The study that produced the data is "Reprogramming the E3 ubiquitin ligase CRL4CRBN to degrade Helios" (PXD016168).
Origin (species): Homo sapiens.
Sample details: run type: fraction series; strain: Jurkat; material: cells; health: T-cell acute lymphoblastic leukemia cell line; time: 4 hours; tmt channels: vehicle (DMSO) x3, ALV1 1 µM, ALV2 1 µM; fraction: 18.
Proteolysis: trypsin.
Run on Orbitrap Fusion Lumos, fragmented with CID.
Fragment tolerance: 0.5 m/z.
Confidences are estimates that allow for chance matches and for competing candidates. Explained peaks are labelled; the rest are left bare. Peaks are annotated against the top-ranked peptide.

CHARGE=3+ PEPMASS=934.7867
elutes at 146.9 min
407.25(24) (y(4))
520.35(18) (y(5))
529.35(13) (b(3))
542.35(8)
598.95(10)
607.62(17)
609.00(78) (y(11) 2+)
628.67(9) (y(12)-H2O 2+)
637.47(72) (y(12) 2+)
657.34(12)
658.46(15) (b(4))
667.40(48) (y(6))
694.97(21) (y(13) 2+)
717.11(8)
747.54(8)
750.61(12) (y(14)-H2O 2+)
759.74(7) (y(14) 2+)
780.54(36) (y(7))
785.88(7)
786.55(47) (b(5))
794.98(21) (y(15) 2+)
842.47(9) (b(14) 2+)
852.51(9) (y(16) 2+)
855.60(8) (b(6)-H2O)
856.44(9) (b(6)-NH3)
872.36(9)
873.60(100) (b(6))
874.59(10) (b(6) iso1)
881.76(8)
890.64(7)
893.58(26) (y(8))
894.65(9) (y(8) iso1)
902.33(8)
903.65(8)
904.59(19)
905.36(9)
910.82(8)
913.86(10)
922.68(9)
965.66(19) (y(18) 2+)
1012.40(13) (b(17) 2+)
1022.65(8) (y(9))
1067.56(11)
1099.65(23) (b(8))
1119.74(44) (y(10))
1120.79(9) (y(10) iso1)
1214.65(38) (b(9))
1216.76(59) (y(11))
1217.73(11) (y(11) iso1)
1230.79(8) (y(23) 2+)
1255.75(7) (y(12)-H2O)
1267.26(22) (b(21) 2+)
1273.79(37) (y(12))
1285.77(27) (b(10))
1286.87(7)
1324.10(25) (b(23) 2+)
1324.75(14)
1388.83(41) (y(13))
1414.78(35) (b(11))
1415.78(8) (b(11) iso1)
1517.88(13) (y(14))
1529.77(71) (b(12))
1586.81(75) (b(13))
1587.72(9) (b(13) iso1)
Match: (tmt)-IGEEQSPEDAEDGPPELLFIHGGH
Reliability: firm, 99%
PTMs: a TMT 6/10/11-plex tag on the N-terminus | Elemental formula: C120[13C]4H185N30[15N]O43 | Theoretical neutral mass: 2801.3347 Da | Cleavages seen: 20 of 23 | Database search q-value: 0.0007 | Protein match: Histone-binding protein RBBP4 (RBBP4, Q09028) | Observed mass: 2801.338 Da | Specificity: one end was not made by the enzyme